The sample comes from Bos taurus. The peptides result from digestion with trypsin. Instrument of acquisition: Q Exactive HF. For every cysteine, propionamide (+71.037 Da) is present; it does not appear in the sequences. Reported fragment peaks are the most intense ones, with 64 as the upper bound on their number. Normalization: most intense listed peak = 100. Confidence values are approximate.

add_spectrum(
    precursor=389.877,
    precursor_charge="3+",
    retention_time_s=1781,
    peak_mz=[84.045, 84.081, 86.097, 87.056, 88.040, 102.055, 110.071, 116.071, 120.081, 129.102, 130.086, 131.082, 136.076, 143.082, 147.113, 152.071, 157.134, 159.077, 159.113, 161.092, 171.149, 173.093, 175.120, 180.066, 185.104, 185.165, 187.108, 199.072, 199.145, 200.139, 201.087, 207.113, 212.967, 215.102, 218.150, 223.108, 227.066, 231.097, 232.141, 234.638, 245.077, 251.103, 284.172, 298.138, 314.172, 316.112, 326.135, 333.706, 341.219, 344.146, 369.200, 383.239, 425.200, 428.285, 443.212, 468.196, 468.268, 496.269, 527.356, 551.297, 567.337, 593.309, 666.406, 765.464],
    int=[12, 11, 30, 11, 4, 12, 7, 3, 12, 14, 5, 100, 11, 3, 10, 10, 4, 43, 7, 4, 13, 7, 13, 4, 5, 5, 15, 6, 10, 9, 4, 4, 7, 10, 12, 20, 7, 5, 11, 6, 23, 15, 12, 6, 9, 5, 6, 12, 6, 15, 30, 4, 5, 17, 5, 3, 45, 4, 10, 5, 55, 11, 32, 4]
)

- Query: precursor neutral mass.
  Subtract 1.00728 from the m/z and multiply the result by 3: 1166.609 Da.

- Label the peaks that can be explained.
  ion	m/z
immonium E-H2O	84.045
immonium D	88.040
immonium E	102.055
immonium H	110.071
a2	131.082
b2	159.077
internal VV-CO	171.149
internal AE-CO	173.093
y1	175.120
y3(2+)	185.104
internal DV-CO	187.108
internal VV	199.145
internal AE	201.087
internal DV	215.102
internal ED-H2O	227.066
y2	232.141
y4(2+)	234.638
internal ED	245.077
y5(2+)	284.172
internal DVV	314.172
internal AED	316.112
internal EDV-H2O	326.135
y6(2+)	333.706
internal EDV	344.146
y3	369.200
y7(2+)	383.239
internal EDVV	443.212
y4	468.268
y9-H2O(2+)	496.269
y5	567.337
y6	666.406

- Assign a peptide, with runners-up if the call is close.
  SAEDVVVVHGR, very strong

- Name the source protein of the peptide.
  Acetyl-CoA acyltransferase 1 (ACAA1, Q3ZC41), residues 34 to 44.